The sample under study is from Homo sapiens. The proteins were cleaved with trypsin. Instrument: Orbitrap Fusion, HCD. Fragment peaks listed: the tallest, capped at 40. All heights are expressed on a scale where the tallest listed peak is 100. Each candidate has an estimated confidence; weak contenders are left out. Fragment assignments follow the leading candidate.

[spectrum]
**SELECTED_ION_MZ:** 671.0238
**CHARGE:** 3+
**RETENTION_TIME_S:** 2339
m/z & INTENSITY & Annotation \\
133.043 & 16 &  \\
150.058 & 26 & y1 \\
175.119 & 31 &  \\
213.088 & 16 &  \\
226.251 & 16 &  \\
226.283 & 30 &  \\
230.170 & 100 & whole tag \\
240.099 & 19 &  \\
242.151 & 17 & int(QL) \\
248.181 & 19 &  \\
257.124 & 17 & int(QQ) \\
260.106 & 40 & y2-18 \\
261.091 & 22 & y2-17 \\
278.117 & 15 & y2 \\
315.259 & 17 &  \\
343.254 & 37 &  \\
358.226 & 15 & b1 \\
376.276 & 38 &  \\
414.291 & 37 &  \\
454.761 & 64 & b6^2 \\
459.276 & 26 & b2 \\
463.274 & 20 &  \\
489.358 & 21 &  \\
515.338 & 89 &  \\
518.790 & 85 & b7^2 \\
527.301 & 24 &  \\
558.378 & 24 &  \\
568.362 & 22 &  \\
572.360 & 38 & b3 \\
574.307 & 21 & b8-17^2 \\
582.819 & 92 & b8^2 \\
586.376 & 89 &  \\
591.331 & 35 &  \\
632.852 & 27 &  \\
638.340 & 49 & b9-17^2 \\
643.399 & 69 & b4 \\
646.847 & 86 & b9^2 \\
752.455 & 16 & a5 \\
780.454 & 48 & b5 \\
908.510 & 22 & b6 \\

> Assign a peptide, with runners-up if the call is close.
- [TMT6plex]-QTIAHQQQQLTNLQM [confident]

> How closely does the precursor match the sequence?
Error in ppm: -1.2 (calculated m/z 671.0246).